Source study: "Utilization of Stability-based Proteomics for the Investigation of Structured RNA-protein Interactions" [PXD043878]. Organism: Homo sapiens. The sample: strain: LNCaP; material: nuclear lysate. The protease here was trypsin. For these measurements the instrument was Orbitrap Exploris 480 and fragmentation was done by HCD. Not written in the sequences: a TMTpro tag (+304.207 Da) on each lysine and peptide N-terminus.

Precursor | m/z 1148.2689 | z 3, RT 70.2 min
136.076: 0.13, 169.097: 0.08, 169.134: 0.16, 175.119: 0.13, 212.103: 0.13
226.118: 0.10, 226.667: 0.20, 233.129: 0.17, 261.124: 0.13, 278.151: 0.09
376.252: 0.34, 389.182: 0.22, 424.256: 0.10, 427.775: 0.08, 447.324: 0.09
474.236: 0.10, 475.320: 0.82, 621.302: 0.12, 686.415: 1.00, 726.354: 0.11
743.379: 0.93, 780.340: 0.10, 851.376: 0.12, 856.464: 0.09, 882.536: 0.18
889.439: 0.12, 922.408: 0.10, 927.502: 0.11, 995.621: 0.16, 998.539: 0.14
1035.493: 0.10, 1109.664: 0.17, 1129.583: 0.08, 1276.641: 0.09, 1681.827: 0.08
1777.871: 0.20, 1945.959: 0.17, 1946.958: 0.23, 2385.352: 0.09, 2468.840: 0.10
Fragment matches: {"175.119": "y1", "743.379": "y6", "856.464": "y7", "927.502": "y8", "998.539": "y9", "1129.583": "y10", "1276.641": "y11", "1777.871": "y16", "889.439": "y16^2", "1945.959": "y18", "376.252": "b1", "475.320": "b2", "686.415": "b4", "882.536": "b6", "995.621": "b7", "1109.664": "b8", "726.354": "y6-17", "447.324": "a2", "169.097": "PA internal", "212.103": "PN internal", "226.118": "QP internal", "233.129": "PY-28 internal", "261.124": "PY internal", "389.182": "PYQ internal", "424.256": "NPVI internal", "136.076": "immonium Y", "1946.958": "y18 iso1"}
Shortlist:
#1 AVPNPVINPYQPAPPSGYFMAAIPQTQNR (very strong, 99%)
Mods: only the fixed ones; Calculated monoisotopic mass: 3441.7828 Da; Precursor mass error: +0.6 ppm; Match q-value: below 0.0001; Observed mass: 3441.785 Da; Residues the ladder does not order: P3-N4, P5-V6, P9-Q11, P12-A13, P14-Y18, P24-N28